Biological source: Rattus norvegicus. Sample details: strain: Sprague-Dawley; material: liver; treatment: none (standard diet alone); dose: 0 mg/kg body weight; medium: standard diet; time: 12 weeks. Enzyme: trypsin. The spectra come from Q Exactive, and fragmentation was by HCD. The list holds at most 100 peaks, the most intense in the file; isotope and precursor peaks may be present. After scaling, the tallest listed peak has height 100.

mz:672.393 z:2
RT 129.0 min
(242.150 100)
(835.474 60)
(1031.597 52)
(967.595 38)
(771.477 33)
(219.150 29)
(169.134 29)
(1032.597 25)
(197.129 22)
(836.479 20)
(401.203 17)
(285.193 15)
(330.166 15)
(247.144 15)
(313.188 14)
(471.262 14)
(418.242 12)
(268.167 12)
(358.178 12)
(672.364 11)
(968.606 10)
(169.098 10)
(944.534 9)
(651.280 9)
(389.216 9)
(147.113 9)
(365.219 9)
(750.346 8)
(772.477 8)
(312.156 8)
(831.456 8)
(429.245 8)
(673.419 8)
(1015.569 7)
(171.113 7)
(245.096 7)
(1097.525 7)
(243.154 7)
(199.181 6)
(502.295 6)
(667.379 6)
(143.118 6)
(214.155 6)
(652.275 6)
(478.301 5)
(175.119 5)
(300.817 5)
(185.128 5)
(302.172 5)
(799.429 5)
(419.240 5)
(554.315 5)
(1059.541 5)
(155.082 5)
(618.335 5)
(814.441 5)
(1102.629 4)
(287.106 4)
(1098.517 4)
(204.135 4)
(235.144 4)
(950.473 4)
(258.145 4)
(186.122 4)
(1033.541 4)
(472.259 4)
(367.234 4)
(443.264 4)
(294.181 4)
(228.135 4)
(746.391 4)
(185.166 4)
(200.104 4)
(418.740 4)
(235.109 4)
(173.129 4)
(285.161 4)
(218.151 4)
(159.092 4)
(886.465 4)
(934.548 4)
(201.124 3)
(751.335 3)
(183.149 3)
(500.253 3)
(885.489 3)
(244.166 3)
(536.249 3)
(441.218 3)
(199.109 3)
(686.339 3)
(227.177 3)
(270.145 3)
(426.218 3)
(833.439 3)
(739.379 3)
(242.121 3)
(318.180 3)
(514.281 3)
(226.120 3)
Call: AGLAPVPM(ox)IIFAK (near certain)
Molecular formula: C64H106N14O15S; Theoretical neutral mass: 1342.7683 Da; Intensity explained: 52%; Bond coverage: 8 of 12; Source protein: Uroporphyrinogen decarboxylase (Urod, A0A9K3Y7K6); Precursor neutral mass: 1342.771 Da
Fragment assignments:
* 147.113 = y1 +K
* 218.151 = y2 +A
* 365.219 = y3 +F
* 478.301 = y4 +I
* 835.474 = y7 +PM(ox)I
* 418.242 = y7++
* 934.548 = y8 +V
* 1031.597 = y9 +P
* 1102.629 = y10 +A
* 242.150 = b3 +AGL
* 313.188 = b4 +A
* 201.124 = y2-NH3
* 771.477 = y7-CH4SO
* 967.595 = y9-CH4SO
* 214.155 = a3
* 285.193 = a4
* 268.167 = internal-APV
* 294.181 = internal-PVP
* 358.178 = internal-PM(ox)I
* 441.218 = internal-PVPM(ox)
* 471.262 = internal-PM(ox)II
* 618.335 = internal-PM(ox)IIF
* 243.154 = b3 isotope
* 418.740 = y7++ isotope
* 772.477 = y7-CH4SO isotope
* 836.479 = y7 isotope
* 968.606 = y9-CH4SO isotope
* 1032.597 = y9 isotope